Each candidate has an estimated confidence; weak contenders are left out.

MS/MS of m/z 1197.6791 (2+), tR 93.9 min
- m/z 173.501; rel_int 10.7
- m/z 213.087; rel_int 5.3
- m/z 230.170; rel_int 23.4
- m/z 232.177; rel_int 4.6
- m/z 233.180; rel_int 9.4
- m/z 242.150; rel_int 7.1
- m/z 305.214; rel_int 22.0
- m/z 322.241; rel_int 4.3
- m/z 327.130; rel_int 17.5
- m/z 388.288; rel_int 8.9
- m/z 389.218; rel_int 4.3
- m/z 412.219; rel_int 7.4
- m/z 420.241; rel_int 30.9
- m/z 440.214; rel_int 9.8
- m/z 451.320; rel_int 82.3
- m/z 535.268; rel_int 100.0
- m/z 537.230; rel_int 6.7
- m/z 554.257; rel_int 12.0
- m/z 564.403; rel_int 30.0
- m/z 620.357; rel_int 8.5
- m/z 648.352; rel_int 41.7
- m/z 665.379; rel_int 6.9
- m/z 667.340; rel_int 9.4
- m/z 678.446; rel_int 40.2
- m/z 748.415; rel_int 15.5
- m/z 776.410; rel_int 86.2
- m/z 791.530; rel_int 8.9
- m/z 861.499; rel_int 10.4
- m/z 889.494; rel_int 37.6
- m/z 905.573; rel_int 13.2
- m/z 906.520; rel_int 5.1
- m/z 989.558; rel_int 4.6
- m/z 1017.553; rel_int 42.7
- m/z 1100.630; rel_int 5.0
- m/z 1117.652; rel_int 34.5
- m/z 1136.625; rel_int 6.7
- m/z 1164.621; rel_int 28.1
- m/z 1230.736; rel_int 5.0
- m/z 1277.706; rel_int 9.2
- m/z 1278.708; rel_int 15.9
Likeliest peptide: [TMTpro]-DDIQIQFLPDNINIK[TMTpro] (high, 99%)
Mods: a TMTpro tag on the N-terminus and a TMTpro tag on K15 | Share of listed intensity explained: 88% | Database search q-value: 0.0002 | Protein match: NudC domain-containing protein 1 (Nudcd1, A0A9K3Y8F7) | Neutral mass: 2393.344 Da
Explained peaks: 535.268 = b2, 776.410 = b4, 451.320 = y1, 1017.553 = b6, 648.352 = b3, 678.446 = y3, 889.494 = b5, 1117.652 = y7, 420.241 = b1, 564.403 = y2, 1164.621 = b7, 305.214 = whole tag, 327.130 = int PDN, 748.415 = a4, 905.573 = y5, 554.257 = int PDNIN, 861.499 = a5, 440.214 = int LPDN, 667.340 = int PDNINI, 1277.706 = b8, 791.530 = y4, 620.357 = a3, 242.150 = int IQ, 1136.625 = a7, 213.087 = int PD, 1230.736 = y8, 1100.630 = y7-NH3, 989.558 = a6, 389.218 = int IQF

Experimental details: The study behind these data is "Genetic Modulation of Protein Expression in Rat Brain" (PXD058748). Taxonomy: Rattus norvegicus. The protease here was trypsin. Spectra were acquired by HCD fragmentation; the instrument was Orbitrap Fusion.